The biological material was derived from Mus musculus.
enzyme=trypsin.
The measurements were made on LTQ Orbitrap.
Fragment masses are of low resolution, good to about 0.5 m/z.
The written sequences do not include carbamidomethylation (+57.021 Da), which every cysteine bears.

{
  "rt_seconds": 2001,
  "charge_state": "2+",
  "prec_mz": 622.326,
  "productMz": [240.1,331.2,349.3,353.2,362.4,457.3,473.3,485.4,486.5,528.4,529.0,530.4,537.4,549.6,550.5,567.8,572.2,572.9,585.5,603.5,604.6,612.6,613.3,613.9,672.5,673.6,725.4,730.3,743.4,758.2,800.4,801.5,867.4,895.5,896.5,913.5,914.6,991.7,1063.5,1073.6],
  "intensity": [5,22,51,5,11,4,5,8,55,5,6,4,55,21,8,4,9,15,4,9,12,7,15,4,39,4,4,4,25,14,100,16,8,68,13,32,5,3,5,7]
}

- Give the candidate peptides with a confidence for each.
  VACIGAWHPAR[Label:13C(6)] (firm, 99%)

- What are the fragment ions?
  800.4 is y7, 895.5 is b8, 537.4 is y9++, 486.5 is y4, 349.3 is y3, 672.5 is y5, 913.5 is y8, 743.4 is y6, 331.2 is b3, 801.5 is y7 13C, 613.3 is precursor-H2O++, 572.9 is y10++, 758.2 is b7, 896.5 is b8 13C, 572.2 is b6, 867.4 is a8, 1073.6 is y9, 1063.5 is b10, 914.6 is y8 13C, 473.3 is a5, 457.3 is y8++, 673.6 is y5 13C, 725.4 is y6-H2O

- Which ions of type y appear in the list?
  y3, y4, y5, y6, y7, y8, y9 and y10.

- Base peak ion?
  The peak at m/z 800.4 is y7: the last 7 residues (GAWHPAR), charge 1+.

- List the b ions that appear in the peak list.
  b3, b6, b7, b8 and b10.

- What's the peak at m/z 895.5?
  For m/z 895.5, the assignment is b8: the first 8 residues (VACIGAWH), charge 1+.